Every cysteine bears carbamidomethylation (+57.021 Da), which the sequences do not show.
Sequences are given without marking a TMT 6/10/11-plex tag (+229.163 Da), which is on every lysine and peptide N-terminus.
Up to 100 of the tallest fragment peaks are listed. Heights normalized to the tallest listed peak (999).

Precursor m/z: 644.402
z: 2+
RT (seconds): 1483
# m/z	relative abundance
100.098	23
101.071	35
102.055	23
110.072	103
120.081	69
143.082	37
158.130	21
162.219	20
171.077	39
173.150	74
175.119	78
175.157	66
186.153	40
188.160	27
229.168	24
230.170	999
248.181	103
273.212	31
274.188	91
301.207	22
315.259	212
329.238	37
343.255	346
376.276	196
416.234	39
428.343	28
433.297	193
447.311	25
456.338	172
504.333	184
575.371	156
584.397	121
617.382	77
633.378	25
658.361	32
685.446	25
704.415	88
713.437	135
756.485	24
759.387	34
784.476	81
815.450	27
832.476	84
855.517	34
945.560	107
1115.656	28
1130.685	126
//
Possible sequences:
#1 LIQEAAGK (very high)
PTMs: only the fixed ones | Formula: C52[13C]8H104N12[15N]2O16 | Monoisotopic mass: 1286.7964 Da | Matched intensity: 72% | Bond coverage: 7 of 7 | Species: Danio rerio | Observed mass: 1286.789 Da | Order taken from the database: none
Labelled peaks: 101.071 = imm. Q; 102.055 = imm. E; 143.082 = int AA; 230.170 = tag ion; 315.259 = a1; 343.255 = b1; 376.276 = y1; 428.343 = a2; 433.297 = y2; 456.338 = b2; 504.333 = y3; 575.371 = y4; 584.397 = b3; 685.446 = a4; 704.415 = y5; 713.437 = b4; 756.485 = a5; 784.476 = b5; 815.450 = y6-NH3; 832.476 = y6; 855.517 = b6; 945.560 = y7

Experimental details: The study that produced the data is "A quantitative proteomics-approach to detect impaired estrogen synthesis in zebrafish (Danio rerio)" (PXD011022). Source organism: Danio rerio. Zebrafish were exposed for 21 days to the aromatase inhibitor fadrozole at 0, 0.1, 1 and 10 µg/L in a fish short-term reproduction assay to link aromatase inhibition with reproductive effects. Liver and gonad proteomes of each sex were quantified by TMT-6plex, with the dose groups and replicates pooled into one multiplexed run per tissue. Recorded for this sample: material: testis; time: 21 days exposure. The proteins were cleaved with trypsin. Data acquired on Q Exactive.